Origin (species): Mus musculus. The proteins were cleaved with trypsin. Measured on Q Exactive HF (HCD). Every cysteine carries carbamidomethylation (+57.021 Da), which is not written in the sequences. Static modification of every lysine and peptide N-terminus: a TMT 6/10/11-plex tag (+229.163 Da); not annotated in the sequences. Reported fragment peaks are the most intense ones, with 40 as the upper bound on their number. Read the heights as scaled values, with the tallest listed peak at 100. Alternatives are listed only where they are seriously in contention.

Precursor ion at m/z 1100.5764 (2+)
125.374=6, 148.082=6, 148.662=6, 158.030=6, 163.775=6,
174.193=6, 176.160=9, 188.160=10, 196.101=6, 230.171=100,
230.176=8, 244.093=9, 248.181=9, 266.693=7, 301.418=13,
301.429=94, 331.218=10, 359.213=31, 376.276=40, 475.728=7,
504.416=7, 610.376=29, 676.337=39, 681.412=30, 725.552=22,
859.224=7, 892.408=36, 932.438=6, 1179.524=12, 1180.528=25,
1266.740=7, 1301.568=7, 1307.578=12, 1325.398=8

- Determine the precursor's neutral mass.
  Taking the proton mass 1.00728 off the m/z and then multiplying by 2 gives 2199.138 Da.

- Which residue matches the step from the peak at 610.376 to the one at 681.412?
  The gap amounts to 71.036; the matching residue is alanine (A) at residue mass 71.037.

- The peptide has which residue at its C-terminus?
  K (lysine).

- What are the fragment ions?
  whole tag 230.17, a1 331.22, b1 359.21, y1 376.28, y3 610.38, b4 676.34, y4 681.41, b6 892.41, b9 1179.52, b10 1307.58

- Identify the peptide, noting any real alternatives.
  - ETTDTDTADQVIASFK	0.99

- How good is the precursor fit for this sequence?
  m/z (calc) = 1100.5729; error = +3.2 ppm.

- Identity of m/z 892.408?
  Peak m/z 892.408 -> b6: the first 6 residues (ETTDTD), charge 1+.